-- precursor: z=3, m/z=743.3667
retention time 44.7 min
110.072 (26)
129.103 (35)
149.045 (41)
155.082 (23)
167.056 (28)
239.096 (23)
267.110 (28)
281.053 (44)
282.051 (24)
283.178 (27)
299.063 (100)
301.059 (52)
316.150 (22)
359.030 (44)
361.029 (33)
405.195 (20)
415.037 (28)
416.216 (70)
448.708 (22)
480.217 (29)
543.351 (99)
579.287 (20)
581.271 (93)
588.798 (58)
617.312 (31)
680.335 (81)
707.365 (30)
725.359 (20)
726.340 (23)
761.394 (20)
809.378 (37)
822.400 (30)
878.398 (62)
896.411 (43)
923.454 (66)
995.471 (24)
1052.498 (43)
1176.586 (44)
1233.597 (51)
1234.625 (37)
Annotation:
110.072: Imm-H
129.103: y1-18
155.082: GP internal
267.110: b2
283.178: KPG internal
316.150: VES internal
405.195: b8^2
416.216: y4
448.708: b9^2
581.271: b6
588.798: y11^2
617.312: y12^2
680.335: b7
707.365: y6
809.378: b8
822.400: y7
878.398: b9-18
896.411: b9
923.454: y8
995.471: b10
1052.498: b11
1176.586: y11
1233.597: y12
Leading candidate: HESAGVVESVGPGVTDYKPGDK (very high)
Modifications: none; Calculated monoisotopic mass: 2227.0757 Da; Error: +1.2 ppm; Intensity explained: 59%; Cleavages seen: 11 of 21; Protein match: Alcohol dehydrogenase 8a (adh8a, Q6P0S5); Taxon: Danio rerio; Measured neutral mass: 2227.078 Da; Termini: one end was not made by the enzyme

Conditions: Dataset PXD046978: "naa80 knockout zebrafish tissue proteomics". Material from Danio rerio was analysed. Experimental condition: material: gut; genotype: wild type. Enzyme: trypsin. The fragmentation method was HCD, and the measurements were made on Orbitrap Exploris 480.